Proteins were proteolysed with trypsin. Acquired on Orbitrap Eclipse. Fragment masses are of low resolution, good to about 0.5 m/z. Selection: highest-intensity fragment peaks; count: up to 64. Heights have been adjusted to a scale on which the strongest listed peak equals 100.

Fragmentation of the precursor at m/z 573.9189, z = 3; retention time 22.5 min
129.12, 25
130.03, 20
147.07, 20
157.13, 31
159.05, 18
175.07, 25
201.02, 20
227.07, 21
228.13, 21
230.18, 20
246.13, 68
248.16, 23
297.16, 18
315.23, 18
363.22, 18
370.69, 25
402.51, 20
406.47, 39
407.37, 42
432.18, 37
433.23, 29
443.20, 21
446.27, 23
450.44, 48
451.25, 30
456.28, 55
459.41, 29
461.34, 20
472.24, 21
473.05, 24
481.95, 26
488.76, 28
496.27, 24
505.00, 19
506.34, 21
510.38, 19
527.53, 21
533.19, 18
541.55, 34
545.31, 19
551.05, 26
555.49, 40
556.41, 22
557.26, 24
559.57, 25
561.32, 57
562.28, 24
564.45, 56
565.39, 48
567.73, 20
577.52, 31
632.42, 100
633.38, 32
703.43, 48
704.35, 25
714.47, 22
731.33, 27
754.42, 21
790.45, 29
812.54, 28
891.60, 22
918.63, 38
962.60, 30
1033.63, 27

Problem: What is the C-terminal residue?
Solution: It is arginine (R).

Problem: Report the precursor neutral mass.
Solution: First m/z − 1.00728, then × 3: 1718.735 Da.

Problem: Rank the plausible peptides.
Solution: GAADAQTEDASAAEADAR
Match confidence: 0.99

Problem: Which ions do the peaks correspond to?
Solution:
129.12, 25 b2
130.03, 20 n/a
147.07, 20 n/a
157.13, 31 y1-H2O
159.05, 18 n/a
175.07, 25 y1
201.02, 20 n/a
227.07, 21 n/a
228.13, 21 n/a
230.18, 20 n/a
246.13, 68 y2
248.16, 23 n/a
297.16, 18 b4-H2O
315.23, 18 b4
363.22, 18 n/a
370.69, 25 n/a
402.51, 20 n/a
406.47, 39 n/a
407.37, 42 n/a
432.18, 37 y4
433.23, 29 n/a
443.20, 21 n/a
446.27, 23 n/a
450.44, 48 n/a
451.25, 30 n/a
456.28, 55 n/a
459.41, 29 n/a
461.34, 20 n/a
472.24, 21 n/a
473.05, 24 n/a
481.95, 26 n/a
488.76, 28 y10²⁺
496.27, 24 b6-H2O
505.00, 19 n/a
506.34, 21 n/a
510.38, 19 n/a
527.53, 21 n/a
533.19, 18 n/a
541.55, 34 n/a
545.31, 19 n/a
551.05, 26 n/a
555.49, 40 n/a
556.41, 22 n/a
557.26, 24 n/a
559.57, 25 n/a
561.32, 57 y5
562.28, 24 y5 M+1
564.45, 56 n/a
565.39, 48 n/a
567.73, 20 n/a
577.52, 31 n/a
632.42, 100 y6
633.38, 32 y6 M+1
703.43, 48 y7
704.35, 25 y7 M+1
714.47, 22 n/a
731.33, 27 n/a
754.42, 21 n/a
790.45, 29 y8
812.54, 28 n/a
891.60, 22 n/a
918.63, 38 n/a
962.60, 30 n/a
1033.63, 27 n/a

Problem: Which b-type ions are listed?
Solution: b2 and b4.

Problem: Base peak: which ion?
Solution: The peak at m/z 632.42 is y6: the last 6 residues (AEADAR), charge 1+.

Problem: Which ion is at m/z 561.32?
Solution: At m/z 561.32: y5, corresponding to the last 5 residues (EADAR), charge 1+.

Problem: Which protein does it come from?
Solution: Transmembrane protein (TGME49_215660, S8EVQ4), residues 607 to 624.